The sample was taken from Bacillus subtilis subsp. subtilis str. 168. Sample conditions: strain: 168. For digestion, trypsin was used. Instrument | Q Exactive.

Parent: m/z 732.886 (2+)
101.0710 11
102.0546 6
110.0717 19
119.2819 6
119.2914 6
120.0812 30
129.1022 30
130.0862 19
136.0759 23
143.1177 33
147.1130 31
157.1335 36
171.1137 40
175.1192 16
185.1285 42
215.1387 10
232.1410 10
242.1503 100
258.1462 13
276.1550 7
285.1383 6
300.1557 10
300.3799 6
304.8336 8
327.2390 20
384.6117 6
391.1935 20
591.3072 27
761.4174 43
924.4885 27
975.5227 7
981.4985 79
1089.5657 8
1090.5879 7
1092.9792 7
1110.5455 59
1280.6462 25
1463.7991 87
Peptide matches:
#1 IAGLEGYGLSISER, probability 0.99
Theoretical neutral mass: 1463.7620 Da; Matched intensity: 64%; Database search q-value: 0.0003; Precursor neutral mass: 1463.757 Da
Annotated peaks: 175.1192 y1 | 391.1935 y3 | 591.3072 y5 | 761.4174 y7 | 924.4885 y8 | 981.4985 y9 | 1110.5455 y10 | 1280.6462 y12 | 185.1285 b2 | 242.1503 b3 | 157.1335 a2 | 143.1177 internal GL-CO | 171.1137 internal GL | 258.1462 internal GLS | 300.1557 internal GLE | 102.0546 immonium E | 136.0759 immonium Y